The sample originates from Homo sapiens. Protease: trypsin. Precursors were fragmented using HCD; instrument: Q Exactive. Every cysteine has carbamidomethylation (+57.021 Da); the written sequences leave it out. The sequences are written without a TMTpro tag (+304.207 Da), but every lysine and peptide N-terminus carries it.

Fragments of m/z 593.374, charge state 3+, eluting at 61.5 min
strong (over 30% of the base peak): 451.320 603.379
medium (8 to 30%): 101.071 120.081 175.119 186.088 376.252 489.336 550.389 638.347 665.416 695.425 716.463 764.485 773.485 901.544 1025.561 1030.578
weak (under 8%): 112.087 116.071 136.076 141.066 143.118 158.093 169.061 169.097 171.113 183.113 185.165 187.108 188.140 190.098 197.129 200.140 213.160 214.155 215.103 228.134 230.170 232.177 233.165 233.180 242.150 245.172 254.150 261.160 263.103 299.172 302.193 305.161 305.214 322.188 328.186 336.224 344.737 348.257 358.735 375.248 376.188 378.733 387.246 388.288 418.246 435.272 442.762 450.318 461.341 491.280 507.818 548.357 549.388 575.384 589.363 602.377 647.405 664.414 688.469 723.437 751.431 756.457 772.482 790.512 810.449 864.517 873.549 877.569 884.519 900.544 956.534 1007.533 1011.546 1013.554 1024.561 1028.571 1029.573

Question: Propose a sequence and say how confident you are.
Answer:
1. AINIGQLVDVK | 99%

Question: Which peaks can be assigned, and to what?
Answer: b(3) at 603.379, y(1) at 451.320, y(3) at 665.416, b(1) at 376.252, y(2) at 550.389, b(2) at 489.336, b(5) at 773.485, b(6) at 901.544, b(4) at 716.463, y(4) at 764.485, int GQ at 186.088, Q immonium at 101.071, intact tag at 305.214, int LV-CO at 185.165, int IGQ at 299.172, a(1) at 348.257, a(4) at 688.469, a(6) at 873.549, a(3) at 575.384, int VD-CO at 187.108, int GQ-CO at 158.093, int IN at 228.134, a(2) at 461.341, int LV at 213.160, int VD at 215.103, int QL-CO at 214.155, int LVD at 328.186, int IG at 171.113, y(5) at 877.569, y(3)-H2O at 647.405, int IG-CO at 143.118, int IN-CO at 200.140, b(6)-NH3 at 884.519, int QL at 242.150, b(5)-NH3 at 756.457

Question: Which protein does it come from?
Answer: Protein RRP5 homolog (PDCD11, Q14690), residues 632 to 642.